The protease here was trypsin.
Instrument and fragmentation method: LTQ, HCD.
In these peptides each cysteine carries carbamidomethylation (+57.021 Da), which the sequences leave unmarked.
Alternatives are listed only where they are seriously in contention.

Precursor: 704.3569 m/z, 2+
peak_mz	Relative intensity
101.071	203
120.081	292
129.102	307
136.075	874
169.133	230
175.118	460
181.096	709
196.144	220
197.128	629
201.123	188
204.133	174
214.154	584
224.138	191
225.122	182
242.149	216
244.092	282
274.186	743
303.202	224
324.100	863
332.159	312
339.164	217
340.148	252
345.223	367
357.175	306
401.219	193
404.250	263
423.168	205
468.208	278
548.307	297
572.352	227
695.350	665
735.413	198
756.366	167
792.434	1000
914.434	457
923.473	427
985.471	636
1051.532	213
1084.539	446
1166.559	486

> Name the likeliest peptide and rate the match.
QLDQMGYNIGIR (near certain)

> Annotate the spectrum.
175.118,y1
345.223,y3
572.352,y5
735.413,y6
792.434,y7
923.473,y8
1051.532,y9
1166.559,y10
242.149,b2
357.175,b3
224.138,b2-H2O
225.122,b2-NH3
339.164,b3-H2O
340.148,b3-NH3
468.208,b4-NH3
101.071,a1
214.154,a2
695.350,p-H2O++
244.092,int(DQ)
136.075,Imm-Y

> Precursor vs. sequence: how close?
+1.1 ppm, based on a calculated m/z of 704.3561.

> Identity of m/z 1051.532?
You are looking at y9 at m/z 1051.532, which corresponds to the last 9 residues (QMGYNIGIR), charge 1+.

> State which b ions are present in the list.
b2 and b3.